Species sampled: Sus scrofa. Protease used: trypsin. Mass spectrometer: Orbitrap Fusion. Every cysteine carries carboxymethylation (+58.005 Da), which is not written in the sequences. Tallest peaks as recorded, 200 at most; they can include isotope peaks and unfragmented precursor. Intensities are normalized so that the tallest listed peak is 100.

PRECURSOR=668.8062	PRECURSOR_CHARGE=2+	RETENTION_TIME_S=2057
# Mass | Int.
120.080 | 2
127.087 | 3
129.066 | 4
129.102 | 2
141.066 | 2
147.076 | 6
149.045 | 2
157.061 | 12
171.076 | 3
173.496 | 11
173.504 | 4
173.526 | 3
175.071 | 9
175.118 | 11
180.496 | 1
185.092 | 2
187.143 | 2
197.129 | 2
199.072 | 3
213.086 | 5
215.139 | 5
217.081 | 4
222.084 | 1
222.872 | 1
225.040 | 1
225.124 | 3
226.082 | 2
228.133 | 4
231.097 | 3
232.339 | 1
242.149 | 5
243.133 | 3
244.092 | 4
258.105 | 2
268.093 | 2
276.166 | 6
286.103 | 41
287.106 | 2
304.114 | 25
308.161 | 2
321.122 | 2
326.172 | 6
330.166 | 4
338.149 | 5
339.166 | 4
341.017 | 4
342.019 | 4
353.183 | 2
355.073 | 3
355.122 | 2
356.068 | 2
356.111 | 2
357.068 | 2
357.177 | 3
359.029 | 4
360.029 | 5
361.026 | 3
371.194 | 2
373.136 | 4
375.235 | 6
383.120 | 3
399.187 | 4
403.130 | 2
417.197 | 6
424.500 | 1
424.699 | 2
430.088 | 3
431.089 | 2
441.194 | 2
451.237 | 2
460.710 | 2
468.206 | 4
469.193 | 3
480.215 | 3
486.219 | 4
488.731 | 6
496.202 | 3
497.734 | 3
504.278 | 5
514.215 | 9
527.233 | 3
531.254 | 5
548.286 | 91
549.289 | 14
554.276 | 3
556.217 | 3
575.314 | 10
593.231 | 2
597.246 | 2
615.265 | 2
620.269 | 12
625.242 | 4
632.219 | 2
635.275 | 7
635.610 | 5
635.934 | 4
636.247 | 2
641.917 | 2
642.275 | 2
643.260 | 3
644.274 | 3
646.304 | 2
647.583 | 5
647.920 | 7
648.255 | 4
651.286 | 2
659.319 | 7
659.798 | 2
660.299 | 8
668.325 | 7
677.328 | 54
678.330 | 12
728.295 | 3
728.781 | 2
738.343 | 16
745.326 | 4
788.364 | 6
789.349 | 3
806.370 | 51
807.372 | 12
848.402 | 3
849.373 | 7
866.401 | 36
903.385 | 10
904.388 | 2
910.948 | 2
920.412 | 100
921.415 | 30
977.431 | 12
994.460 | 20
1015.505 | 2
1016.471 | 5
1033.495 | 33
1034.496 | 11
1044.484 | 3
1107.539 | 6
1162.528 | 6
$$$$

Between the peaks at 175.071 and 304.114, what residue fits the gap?
The gap equals 129.043 and corresponds to glutamate (E), which has a residue mass of 129.043.

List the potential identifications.
SSELNEEPLM(diox)R (probable, 90%)

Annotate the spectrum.
175.12 [y1] | 338.15 [y2] | 451.24 [y3] | 548.29 [y4] | 677.33 [y5] | 339.17 [y5^2] | 806.37 [y6] | 920.41 [y7] | 460.71 [y7^2] | 1033.50 [y8] | 1162.53 [y9] | 175.07 [b2] | 304.11 [b3] | 417.20 [b4] | 321.12 [y2-NH3] | 531.25 [y4-NH3] | 659.32 [y5-H2O] | 330.17 [y5-H2O^2] | 788.36 [y6-H2O] | 789.35 [y6-NH3] | 903.39 [y7-NH3] | 1016.47 [y8-NH3] | 157.06 [b2-H2O] | 286.10 [b3-H2O] | 399.19 [b4-H2O] | 514.22 [b5-NH3] | 642.28 [b6-H2O] | 643.26 [b6-NH3] | 147.08 [a2] | 659.80 [prec-H2O^2] | 660.30 [prec-NH3^2] | 199.07 [internal SE-H2O] | 215.14 [internal EL-CO] | 217.08 [internal SE] | 225.12 [internal EL-H2O] | 226.08 [internal NE-H2O] | 228.13 [internal LN] | 243.13 [internal EL] | 244.09 [internal NE] | 355.12 [internal NEE-H2O] | 357.18 [internal ELN] | 373.14 [internal NEE] | 486.22 [internal ELNE] | 287.11 [b3-H2O M+1] | 549.29 [y4 M+1] | 678.33 [y5 M+1] | 807.37 [y6 M+1] | 904.39 [y7-NH3 M+1] | 921.42 [y7 M+1] | 1034.50 [y8 M+1]

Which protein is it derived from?
Collagen alpha-3(VI) chain (COL6A3, A0A8D0XST9), residues 2800 to 2810; it is shared, with other genes numbering 49.

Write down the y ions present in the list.
y1, y2, y3, y4, y5, y6, y7, y8 and y9.

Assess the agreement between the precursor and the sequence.
We calculate m/z 668.8061, so the error is +0.2 ppm.

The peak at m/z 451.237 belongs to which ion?
At m/z 451.237 the ion is y3, which denotes the last 3 residues (LMR), charge 1+.